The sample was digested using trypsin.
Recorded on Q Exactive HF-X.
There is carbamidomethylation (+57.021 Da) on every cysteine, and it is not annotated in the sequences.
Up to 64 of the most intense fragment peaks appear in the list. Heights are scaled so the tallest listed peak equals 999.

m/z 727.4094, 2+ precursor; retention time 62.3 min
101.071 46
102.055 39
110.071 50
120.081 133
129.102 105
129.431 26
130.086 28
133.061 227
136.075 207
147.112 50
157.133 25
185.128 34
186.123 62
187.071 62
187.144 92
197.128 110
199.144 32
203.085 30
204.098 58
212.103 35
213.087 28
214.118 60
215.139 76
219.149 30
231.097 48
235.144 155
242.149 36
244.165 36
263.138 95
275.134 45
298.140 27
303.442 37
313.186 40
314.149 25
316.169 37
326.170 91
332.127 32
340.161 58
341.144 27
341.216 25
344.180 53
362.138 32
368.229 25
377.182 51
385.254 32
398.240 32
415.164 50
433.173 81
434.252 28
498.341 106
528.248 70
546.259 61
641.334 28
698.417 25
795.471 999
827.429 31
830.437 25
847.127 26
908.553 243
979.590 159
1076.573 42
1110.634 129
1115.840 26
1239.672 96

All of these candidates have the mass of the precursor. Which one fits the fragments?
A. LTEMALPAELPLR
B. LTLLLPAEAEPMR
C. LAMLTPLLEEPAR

A = LTEMALPAELPLR.

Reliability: confident, 99%
Annotation:
imm E	102.055
AL-CO internal	157.133
AL internal	185.128
a2	187.144
b2-H2O	197.128
MA internal	203.085
TE-H2O internal	213.087
b2	215.139
TE internal	231.097
PAE internal	298.140
MAL internal	316.169
b3-H2O	326.170
EMA internal	332.127
b3	344.180
TEM internal	362.138
y3-NH3	368.229
y3	385.254
y7++	398.240
TEMA internal	433.173
y4	498.341
b5-H2O	528.248
b5	546.259
b6-H2O	641.334
y6	698.417
y7	795.471
b8	827.429
y8	908.553
y9	979.590
y10	1110.634
y11	1239.672